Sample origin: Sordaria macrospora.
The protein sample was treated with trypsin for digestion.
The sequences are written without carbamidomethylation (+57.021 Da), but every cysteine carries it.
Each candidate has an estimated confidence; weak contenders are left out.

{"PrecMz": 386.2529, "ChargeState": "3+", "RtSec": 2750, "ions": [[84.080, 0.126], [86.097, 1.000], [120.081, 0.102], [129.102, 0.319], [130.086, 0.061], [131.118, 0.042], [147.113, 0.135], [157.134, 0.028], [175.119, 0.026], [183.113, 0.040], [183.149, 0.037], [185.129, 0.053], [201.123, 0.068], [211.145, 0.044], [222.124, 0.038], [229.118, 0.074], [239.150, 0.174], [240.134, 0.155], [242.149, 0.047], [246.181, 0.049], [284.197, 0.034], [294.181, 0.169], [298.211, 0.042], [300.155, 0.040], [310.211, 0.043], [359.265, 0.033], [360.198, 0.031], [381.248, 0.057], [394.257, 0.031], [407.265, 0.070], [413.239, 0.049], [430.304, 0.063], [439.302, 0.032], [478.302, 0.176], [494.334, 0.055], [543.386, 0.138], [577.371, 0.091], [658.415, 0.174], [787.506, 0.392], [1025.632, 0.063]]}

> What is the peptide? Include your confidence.
IQKPLVALFK
Reliability: 0.99

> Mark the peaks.
y1 at 147.11, y2 at 294.18, y3 at 407.27, y4 at 478.30, y5 at 577.37, y7 at 787.51, y7²⁺ at 394.26, b2 at 242.15, y1-H2O at 129.10, y1-NH3 at 130.09, AL-CO internal at 157.13, PL-CO internal at 183.15, AL internal at 185.13, PL internal at 211.15, LVA internal at 284.20, PLV internal at 310.21, PLVA internal at 381.25, PLVAL internal at 494.33, imm. K-NH3 at 84.08, imm. L/I at 86.10, imm. F at 120.08
Probable second peptide in the scan: LDIALVK, 2+, precursor 386.25. Ions: b2 at 229.12, y2 at 246.18, y3 at 359.27, b4 at 413.24, y4 at 430.30, y5 at 543.39, y6 at 658.42